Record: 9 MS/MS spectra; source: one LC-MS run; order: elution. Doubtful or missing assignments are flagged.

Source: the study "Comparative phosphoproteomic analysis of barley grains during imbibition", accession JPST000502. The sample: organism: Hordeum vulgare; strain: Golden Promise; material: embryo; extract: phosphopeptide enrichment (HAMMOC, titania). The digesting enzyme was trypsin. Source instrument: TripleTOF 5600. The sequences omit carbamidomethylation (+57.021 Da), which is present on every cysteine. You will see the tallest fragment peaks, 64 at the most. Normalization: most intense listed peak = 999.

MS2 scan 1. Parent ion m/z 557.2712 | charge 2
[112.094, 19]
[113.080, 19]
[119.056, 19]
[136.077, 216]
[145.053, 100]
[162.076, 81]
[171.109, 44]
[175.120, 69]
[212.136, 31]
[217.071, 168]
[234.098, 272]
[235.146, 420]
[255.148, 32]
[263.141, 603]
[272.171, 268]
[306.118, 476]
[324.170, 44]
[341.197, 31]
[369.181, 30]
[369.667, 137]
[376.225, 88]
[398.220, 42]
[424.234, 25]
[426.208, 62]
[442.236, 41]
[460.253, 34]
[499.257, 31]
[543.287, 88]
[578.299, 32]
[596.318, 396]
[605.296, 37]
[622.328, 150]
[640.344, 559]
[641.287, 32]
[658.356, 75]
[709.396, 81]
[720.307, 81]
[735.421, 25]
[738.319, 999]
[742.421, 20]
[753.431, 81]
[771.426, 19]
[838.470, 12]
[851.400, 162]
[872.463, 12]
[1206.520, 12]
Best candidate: VYIPTTS[+79.9663]PR, probability 85% / VYIPT[+79.9663]TSPR, probability 5% / VYIPTT[+79.9663]SPR, probability 5%
Positional isomers that this scan does not fully resolve.
Ions assigned (first sequence): y6 738.319; b2 263.141; y6-H3PO4 640.344; a2 235.146; y2 272.171; immonium Y 136.077; y7 851.400; y6^2+ 369.667; y5-H3PO4 543.287; b3 376.225; y7-H3PO4 753.431; y6-H2O 720.307; y1 175.120; y7^2+ 426.208; y4-H3PO4 442.236; y2-NH3 255.148; y3-H3PO4 341.197

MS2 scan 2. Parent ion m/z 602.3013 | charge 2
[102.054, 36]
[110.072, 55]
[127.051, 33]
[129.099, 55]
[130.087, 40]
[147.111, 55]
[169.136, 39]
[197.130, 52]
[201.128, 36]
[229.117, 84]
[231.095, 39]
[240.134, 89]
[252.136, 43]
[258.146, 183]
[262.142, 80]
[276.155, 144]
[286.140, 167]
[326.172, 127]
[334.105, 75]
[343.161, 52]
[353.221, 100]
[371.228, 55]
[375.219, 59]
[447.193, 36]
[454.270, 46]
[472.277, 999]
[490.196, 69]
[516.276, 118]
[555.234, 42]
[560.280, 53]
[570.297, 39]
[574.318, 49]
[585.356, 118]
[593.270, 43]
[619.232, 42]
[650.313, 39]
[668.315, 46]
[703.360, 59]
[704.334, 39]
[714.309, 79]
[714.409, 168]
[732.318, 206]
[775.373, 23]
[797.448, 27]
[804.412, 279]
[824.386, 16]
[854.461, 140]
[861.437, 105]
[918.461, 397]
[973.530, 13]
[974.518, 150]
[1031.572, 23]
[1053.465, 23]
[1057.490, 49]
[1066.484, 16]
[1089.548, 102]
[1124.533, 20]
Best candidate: GDLGM[+15.9949]EIPVEK, probability 99%
Ions assigned: y4 472.277; y8 918.461; b7 732.318; a3 258.146; y6 714.409; b3 286.140; y2 276.155; y8-CH4SO 854.461; internal PVE 326.172; y5 585.356; y9^2+ 516.276; y7 861.437; internal DL 229.117; b7-H2O 714.309; internal GM[+15.9949]E 334.105; b5 490.196; y3 375.219; y1 147.111; internal PV 197.130; b4 343.161; b10 1057.490; y4-H2O 454.270; b6 619.232; y1-NH3 130.087; prec-CH4SO^2+ 570.297; internal LGM[+15.9949]E 447.193; immonium E 102.054

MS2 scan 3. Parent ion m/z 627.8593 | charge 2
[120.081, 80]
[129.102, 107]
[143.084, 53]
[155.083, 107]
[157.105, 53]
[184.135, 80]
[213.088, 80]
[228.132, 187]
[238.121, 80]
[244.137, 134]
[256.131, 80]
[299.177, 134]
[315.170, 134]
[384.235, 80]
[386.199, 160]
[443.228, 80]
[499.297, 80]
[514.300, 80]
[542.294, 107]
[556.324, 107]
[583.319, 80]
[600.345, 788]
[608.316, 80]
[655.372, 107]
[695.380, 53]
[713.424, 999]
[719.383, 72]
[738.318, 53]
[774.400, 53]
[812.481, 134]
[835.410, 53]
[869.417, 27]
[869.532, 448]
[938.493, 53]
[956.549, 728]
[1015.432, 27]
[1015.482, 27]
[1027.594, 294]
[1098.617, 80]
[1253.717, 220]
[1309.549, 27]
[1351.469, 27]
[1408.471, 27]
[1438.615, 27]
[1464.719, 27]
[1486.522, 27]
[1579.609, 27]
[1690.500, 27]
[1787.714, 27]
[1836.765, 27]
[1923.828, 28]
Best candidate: GVAASGVLPASAVR, probability 99%
Ions assigned: y7 713.424; y6 600.345; y10 956.549; y9 869.532; y11 1027.594; b3 228.132; b5 386.199; b4 299.177; b8 655.372; a2 129.102; b7 542.294; b6 443.228; y11^2+ 514.300; y6-NH3 583.319; y12 1098.617

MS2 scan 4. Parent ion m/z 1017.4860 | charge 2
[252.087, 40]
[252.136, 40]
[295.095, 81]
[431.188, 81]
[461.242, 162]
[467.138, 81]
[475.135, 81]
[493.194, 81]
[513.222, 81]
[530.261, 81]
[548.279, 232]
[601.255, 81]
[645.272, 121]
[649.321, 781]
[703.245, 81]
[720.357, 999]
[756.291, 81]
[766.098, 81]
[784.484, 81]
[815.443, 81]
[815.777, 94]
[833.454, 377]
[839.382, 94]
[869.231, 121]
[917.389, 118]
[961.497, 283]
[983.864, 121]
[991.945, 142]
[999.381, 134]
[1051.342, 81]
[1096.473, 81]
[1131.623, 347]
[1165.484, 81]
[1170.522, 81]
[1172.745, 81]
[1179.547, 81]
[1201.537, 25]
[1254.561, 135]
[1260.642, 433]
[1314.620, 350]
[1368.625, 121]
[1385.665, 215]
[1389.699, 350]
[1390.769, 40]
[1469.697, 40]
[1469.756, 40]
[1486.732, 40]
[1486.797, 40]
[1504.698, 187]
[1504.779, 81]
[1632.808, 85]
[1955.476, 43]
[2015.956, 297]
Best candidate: VTSNQDEELGQIATSNATR, probability 98%
Ions assigned: y7 720.357; y6 649.321; y12 1260.642; y8 833.454; y13 1389.699; b12 1314.620; y11 1131.623; y9 961.497; y5 548.279; b13 1385.665; y14 1504.698; y4 461.242; b6 645.272; b13-NH3 1368.625; y15 1632.808; internal TSNQ 431.188; b5-NH3 513.222; b5 530.261; y8-H2O 815.443; b14-NH3 1469.697; b14 1486.732; b11 1201.537

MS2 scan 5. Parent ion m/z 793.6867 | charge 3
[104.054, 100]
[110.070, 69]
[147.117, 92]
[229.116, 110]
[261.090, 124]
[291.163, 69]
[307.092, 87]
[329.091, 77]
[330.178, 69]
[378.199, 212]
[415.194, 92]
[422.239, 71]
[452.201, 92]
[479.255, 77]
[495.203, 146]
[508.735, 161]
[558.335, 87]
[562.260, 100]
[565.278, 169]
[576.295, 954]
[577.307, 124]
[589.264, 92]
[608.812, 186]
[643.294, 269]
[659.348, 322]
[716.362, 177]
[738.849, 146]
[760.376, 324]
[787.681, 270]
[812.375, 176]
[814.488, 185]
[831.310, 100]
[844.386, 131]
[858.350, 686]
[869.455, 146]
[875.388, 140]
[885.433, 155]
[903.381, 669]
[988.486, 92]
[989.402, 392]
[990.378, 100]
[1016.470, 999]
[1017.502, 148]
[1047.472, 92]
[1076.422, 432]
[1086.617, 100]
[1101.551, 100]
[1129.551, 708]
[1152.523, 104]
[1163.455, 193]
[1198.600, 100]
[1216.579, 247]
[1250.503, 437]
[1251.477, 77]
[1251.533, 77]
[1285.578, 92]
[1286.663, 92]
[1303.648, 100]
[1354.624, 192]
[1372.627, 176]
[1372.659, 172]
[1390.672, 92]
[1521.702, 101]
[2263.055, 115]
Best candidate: MEEERVELLSSSMTT[+79.9663]PTSSGK, probability 85% / MEEERVELLSSSMT[+79.9663]TPTSSGK, probability 10%
Positional isomers that this scan does not fully resolve.
Ions assigned (first sequence): b8 1016.470; y6 576.295; b9 1129.551; y8 858.350; b7 903.381; y12 1250.503; y10 1076.422; y9 989.402; y8-H3PO4 760.376; y7-H3PO4 659.348; prec-H2O^3+ 787.681; b10 1216.579; y4 378.199; y11 1163.455; b12-H2O 1372.627; b9^2+ 565.278; b8^2+ 508.735; y9^2+ 495.203; y14^2+ 738.849; a7 875.388; y16-NH3^2+ 844.386; b2 261.090; internal VE 229.116; y12-H3PO4 1152.523; b13 1521.702; immonium M 104.054; b10-H2O 1198.600; internal EER 415.194; b7^2+ 452.201; b12 1390.672; y5 479.255; y3 291.163

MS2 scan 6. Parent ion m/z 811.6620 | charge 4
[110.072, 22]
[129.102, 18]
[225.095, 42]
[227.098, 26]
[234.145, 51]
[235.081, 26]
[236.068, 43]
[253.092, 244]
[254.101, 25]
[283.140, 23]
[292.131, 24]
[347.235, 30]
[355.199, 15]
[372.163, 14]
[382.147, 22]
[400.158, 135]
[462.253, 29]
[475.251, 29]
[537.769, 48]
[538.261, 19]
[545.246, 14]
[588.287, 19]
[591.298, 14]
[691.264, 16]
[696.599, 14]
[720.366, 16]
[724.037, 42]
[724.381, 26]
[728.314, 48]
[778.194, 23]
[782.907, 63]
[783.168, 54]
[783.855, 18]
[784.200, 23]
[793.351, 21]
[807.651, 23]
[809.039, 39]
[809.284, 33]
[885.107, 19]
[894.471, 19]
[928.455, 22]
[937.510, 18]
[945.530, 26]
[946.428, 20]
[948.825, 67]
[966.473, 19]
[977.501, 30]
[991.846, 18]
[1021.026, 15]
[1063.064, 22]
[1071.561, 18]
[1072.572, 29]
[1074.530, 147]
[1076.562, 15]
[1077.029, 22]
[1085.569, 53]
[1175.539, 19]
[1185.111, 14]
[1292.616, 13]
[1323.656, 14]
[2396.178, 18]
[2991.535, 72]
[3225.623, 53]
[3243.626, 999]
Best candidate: DHFYQFQWRPRPPSLLTPEKEEDISK, probability 90%
Ions assigned: prec 3243.626; b2 253.092; y9 1074.530; b3 400.158; y24 2991.535; y23^3+ 948.825; y25^4+ 782.907; b17^2+ 1085.569; y2 234.145; y9^2+ 537.769; a2 225.095; b17^3+ 724.037; y3 347.235; y4 462.253; b2-H2O 235.081; b3-H2O 382.147; immonium H 110.072; b17-NH3^2+ 1077.029; b23^3+ 966.473; y10^2+ 588.287; b21^3+ 885.107; y22^3+ 894.471; y1-H2O 129.102; b19 2396.178; b17-H2O^2+ 1076.562; internal PEK 355.199; y5 591.298; a3 372.163

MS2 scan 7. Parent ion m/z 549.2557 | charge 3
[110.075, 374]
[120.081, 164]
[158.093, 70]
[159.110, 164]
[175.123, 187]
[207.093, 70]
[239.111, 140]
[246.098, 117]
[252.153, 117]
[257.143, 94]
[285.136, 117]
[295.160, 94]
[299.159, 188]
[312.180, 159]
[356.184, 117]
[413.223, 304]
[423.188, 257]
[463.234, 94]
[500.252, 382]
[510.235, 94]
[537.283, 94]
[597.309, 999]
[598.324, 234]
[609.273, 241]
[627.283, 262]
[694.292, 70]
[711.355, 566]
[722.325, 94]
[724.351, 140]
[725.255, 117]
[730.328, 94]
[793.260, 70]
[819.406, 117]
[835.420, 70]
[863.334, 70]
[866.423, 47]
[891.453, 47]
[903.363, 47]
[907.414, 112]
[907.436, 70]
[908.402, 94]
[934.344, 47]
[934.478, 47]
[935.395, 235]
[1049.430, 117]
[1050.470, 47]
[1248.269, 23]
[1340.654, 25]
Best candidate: SVFHSS[+79.9663]PLNPSTHR, probability 65% / SVFHS[+79.9663]SPLNPSTHR, probability 30%
Positional isomers that this scan does not fully resolve.
Ions assigned (first sequence): y5 597.309; y6 711.355; y4 500.252; y3 413.223; b6-H3PO4 627.283; b8 935.395; y5^2+ 299.159; immonium F 120.081; a2 159.110; y2 312.180; internal TH 239.111; b7-H3PO4 724.351; b9 1049.430; internal FH 285.136; y6^2+ 356.184; b6 725.255; y12^2+ 730.328; y1-NH3 158.093

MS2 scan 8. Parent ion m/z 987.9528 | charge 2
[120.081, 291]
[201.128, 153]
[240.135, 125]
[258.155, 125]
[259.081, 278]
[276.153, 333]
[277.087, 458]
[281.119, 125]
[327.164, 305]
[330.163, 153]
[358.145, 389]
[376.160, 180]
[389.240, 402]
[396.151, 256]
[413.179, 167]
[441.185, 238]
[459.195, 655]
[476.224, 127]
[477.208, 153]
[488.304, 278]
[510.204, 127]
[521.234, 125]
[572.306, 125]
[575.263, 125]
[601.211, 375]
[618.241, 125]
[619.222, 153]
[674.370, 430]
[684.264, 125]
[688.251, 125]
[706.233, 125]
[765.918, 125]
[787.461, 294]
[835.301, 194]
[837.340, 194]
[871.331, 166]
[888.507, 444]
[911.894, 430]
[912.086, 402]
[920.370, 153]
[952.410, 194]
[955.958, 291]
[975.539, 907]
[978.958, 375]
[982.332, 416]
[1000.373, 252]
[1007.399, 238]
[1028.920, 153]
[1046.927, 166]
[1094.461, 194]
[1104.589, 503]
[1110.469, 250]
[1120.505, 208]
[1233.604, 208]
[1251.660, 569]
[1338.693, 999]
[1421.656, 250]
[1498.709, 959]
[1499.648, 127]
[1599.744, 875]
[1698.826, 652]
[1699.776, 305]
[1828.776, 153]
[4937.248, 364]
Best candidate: EM[+15.9949]VTCSFESTLGEVIEK, probability 99%
Ions assigned: y12 1338.693; y13 1498.709; y9 975.539; y14 1599.744; b4-H2O 459.195; y15 1698.826; y11 1251.660; y10 1104.589; b2 277.087; y8 888.507; y6 674.370; y3 389.240; b3-H2O 358.145; prec-H2O^2+ 978.958; y2 276.153; b15 1699.776; y7 787.461; immonium F 120.081; prec-CH4SO^2+ 955.958; y4 488.304; b8 1000.373; b3 376.160; b7 871.331; b5-H2O 619.222; b4 477.208; b16 1828.776

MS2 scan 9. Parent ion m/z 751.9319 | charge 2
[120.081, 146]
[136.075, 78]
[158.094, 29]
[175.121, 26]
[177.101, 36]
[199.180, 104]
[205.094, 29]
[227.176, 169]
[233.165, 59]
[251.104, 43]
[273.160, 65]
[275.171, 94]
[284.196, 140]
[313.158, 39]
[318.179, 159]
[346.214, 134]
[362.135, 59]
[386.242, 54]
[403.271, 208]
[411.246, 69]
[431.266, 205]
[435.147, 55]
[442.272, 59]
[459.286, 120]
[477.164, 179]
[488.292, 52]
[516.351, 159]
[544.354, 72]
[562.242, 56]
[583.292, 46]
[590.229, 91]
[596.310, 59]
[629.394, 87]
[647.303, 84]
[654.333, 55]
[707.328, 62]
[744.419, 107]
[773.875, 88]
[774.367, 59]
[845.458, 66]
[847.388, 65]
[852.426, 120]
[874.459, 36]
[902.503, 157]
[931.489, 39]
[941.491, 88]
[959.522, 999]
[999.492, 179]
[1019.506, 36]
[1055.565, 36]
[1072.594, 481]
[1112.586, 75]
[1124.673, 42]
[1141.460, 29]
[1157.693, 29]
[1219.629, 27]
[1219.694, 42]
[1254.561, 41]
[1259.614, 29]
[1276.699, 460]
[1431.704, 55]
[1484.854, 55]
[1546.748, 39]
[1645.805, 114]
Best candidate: LIGFLGGTDGLLAQK, probability 99%
Ions assigned: y10 959.522; y11 1072.594; y13 1276.699; a4 403.271; b4 431.266; b2 227.176; internal IGF 318.179; a5 516.351; y9 902.503; immonium F 120.081; b3 284.196; y3 346.214; y4 459.286; y7 744.419; a2 199.180; y2 275.171; y10-H2O 941.491; y6 629.394; b5 544.354; y8 845.458; y4-NH3 442.272; b10 931.489; b9 874.459; y11-NH3 1055.565